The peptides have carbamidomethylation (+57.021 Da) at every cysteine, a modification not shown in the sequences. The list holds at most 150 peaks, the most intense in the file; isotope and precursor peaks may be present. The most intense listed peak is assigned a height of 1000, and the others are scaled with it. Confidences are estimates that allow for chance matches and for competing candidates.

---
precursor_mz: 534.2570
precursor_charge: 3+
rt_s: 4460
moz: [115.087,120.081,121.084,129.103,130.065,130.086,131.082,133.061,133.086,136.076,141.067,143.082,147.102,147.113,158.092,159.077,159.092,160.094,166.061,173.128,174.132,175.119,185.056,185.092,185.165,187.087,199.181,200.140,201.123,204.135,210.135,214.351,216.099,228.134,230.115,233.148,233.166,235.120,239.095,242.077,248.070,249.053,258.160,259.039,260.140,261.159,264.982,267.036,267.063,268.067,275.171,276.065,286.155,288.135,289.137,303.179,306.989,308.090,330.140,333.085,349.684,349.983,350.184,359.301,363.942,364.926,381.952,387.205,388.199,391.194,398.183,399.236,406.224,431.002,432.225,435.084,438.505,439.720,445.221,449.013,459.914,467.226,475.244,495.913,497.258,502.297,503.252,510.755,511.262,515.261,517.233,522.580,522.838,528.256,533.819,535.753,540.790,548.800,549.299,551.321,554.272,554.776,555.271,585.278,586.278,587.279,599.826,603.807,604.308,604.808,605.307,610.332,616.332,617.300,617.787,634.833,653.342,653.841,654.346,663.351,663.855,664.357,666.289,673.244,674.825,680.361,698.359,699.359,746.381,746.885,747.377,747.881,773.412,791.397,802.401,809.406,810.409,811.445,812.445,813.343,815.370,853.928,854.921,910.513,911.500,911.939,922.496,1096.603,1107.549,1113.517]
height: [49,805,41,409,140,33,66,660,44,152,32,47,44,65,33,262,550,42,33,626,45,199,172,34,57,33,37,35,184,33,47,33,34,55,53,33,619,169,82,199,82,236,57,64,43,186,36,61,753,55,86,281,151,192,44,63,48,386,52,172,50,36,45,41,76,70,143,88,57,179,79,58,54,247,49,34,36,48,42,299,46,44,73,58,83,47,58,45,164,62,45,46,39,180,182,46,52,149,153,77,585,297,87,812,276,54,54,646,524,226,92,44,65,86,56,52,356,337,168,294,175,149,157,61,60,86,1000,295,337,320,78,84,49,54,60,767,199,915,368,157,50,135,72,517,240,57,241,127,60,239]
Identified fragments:
175.119  y1 +R
391.194  y3 +SE
528.256  y4 +H
585.278  y5 +G
698.359  y6 +L
349.684  y6²⁺
811.445  y7 +I
406.224  y7²⁺
910.513  y8 +V
1096.603  y9 +W
548.800  y9²⁺
634.833  y11²⁺ +AT
663.351  y12²⁺ +G
495.913  y13³⁺ +C
276.065  b2 +DC
333.085  b3 +G
158.092  y1-NH3
286.155  y2-H2O
680.361  y6-H2O
673.244  b6-H2O
248.070  a2
230.115  internal-GAT
387.205  internal-TWV
159.092  immonium W
160.094  immonium W iso1
350.184  y6²⁺ iso1
549.299  y9²⁺ iso1
586.278  y5 iso1
587.279  y5 iso2
663.855  y12²⁺ iso1
664.357  y12²⁺ iso2
699.359  y6 iso1
812.445  y7 iso1
Ranked matches:
1. DCGATWVILGHSER 99%
Calculated mass: 1599.7464 Da; Precursor mass error: +1.7 ppm; Matched intensity: 31%; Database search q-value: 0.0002; Neutral mass: 1599.749 Da; Residues whose order the peaks leave open: A4-T5, S12-E13

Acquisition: Proteins were proteolysed with trypsin. MS/MS acquired on Q Exactive.